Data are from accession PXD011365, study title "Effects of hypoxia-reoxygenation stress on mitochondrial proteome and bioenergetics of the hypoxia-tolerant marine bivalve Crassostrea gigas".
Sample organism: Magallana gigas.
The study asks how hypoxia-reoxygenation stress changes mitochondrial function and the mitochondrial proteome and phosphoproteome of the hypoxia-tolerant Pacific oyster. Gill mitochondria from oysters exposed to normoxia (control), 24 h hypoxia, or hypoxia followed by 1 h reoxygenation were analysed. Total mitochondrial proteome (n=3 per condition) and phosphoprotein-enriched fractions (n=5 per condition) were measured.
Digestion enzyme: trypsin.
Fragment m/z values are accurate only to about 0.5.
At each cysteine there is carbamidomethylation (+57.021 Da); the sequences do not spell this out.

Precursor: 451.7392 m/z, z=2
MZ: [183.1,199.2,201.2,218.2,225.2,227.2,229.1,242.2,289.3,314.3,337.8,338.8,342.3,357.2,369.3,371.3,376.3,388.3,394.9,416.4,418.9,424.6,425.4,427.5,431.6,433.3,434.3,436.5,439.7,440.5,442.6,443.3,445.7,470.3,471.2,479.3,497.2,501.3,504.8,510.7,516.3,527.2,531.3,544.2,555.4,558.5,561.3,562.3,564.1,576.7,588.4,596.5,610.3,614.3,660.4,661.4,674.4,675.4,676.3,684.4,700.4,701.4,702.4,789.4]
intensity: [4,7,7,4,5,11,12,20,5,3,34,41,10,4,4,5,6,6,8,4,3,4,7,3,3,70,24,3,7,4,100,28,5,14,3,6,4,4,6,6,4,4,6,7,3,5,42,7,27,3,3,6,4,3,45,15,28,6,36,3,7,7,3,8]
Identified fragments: {"a2": 201.2, "b2": 229.1, "y3": 289.3, "a3": 314.3, "y7(2+)": 337.8, "b3": 342.3, "y4": 376.3, "y5": 433.3, "y5+i": 434.3, "precursor-18(2+)": 442.6, "b4": 470.3, "b4+i": 471.2, "y6-17": 544.2, "y6": 561.3, "y6+i": 562.3, "b6": 614.3, "y7": 674.4, "y7+i": 675.4, "a8": 700.4, "y8": 789.4}
Best candidate: IDIQGSGGR (weak); LDIQGSGGR (weak)
I/L variants: identical fragment masses.